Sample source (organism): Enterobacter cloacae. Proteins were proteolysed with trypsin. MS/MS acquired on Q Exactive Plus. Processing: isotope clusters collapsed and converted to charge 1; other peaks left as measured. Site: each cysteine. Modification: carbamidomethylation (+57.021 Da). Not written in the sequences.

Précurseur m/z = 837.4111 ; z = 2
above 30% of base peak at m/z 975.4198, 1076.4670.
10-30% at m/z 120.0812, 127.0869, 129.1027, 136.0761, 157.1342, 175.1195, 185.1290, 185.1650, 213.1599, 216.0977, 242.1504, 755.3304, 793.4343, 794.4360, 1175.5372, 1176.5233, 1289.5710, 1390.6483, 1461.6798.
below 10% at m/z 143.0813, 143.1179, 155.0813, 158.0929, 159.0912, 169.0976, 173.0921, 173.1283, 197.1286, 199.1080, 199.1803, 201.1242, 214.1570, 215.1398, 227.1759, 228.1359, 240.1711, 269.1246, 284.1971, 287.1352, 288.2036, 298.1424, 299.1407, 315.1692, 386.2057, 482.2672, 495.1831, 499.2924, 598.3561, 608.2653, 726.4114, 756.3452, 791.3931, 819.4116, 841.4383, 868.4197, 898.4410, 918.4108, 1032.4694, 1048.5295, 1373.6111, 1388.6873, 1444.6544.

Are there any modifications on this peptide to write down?
No reportable modification.

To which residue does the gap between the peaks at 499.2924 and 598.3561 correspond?
Observed difference: 99.0637. Matching residue: valine (V). Residue mass: 99.0684.

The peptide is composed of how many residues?
The peptide has 14 residues.

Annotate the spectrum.
imm. F at 120.0812, imm. Y at 136.0761, AT-H2O internal at 155.0813, LA-CO internal at 157.1342, y1-NH3 at 158.0929, AT internal at 173.0921, VT-CO internal at 173.1283, y1 at 175.1195, LA internal at 185.1290, a2 at 185.1650, VT internal at 201.1242, b2 at 213.1599, TN internal at 216.0977, ATN-H2O internal at 269.1246, b3 at 284.1971, ATN internal at 287.1352, TNV internal at 315.1692, ATNV internal at 386.2057, b5-NH3 at 482.2672, y3 at 495.1831, b5 at 499.2924, b6 at 598.3561, y4 at 608.2653, y5 at 755.3304, y6 at 918.4108, y7 at 975.4198, y8 at 1076.4670, y9 at 1175.5372, y10 at 1289.5710, y11-NH3 at 1373.6111, y12-NH3 at 1444.6544, y12 at 1461.6798

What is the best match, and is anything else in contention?
VLATNVTGYFLCCR
Conf.: confident

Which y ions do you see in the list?
y1, y3, y4, y5, y6, y7, y8, y9, y10 and y12.

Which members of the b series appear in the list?
b2, b3, b5 and b6.